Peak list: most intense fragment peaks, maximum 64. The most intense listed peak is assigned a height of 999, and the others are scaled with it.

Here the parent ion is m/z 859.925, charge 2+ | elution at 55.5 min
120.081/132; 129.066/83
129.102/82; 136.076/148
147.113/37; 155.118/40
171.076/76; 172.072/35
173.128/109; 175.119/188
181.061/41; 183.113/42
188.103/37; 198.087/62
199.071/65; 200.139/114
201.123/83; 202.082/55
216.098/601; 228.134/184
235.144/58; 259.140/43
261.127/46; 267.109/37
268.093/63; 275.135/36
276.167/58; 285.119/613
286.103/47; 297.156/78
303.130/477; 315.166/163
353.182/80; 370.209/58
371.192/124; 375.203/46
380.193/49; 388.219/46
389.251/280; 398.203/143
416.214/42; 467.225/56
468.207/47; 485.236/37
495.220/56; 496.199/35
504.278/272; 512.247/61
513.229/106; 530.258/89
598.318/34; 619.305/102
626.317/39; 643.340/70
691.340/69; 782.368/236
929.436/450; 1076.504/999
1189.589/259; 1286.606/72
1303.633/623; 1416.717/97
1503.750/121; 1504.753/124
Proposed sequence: TNSINIFFYDDLTR
Estimated confidence: near certain, 99%
Explained intensity: 86%
Bonds covered: 12 of 13
Species: Acetivibrio thermocellus
Neutral mass: 1717.835 Da
Stretches of unproven order: T1-N2
Fragment assignments: 120.081: imm(F), 136.076: imm(Y), 173.128: internal SI-CO, 175.119: y1, 183.113: internal SI-H2O, 188.103: a2, 198.087: b2-H2O, 199.071: b2-NH3, 200.139: internal IN-CO, 201.123: internal SI, 202.082: internal NS, 216.098: b2, 228.134: internal IN, 259.140: y2-NH3, 275.135: a3, 276.167: y2, 285.119: b3-H2O, 286.103: b3-NH3, 297.156: internal NSI-H2O, 303.130: b3, 315.166: internal NSI, 375.203: internal NIF, 388.219: a4, 389.251: y3, 398.203: b4-H2O, 416.214: b4, 504.278: y4, 512.247: b5-H2O, 513.229: b5-NH3, 530.258: b5, 619.305: y5, 626.317: b6-NH3, 643.340: b6, 782.368: y6, 929.436: y7, 1076.504: y8, 1189.589: y9, 1286.606: y10-NH3, 1303.633: y10, 1416.717: y11, 1503.750: y12, 1504.753: y12 isotope

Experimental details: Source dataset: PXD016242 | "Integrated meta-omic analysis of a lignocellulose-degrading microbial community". Sample details: organism: SEM1b microbial consortium (Ruminiclostridium thermocellum, Coprothermobacter proteolyticus, Methanothermobacter thermautotrophicus and others); material: cells from culture; medium: spruce cellulose medium; time: 23 h. Enzyme: trypsin. The spectra come from Q Exactive, and fragmentation was by HCD.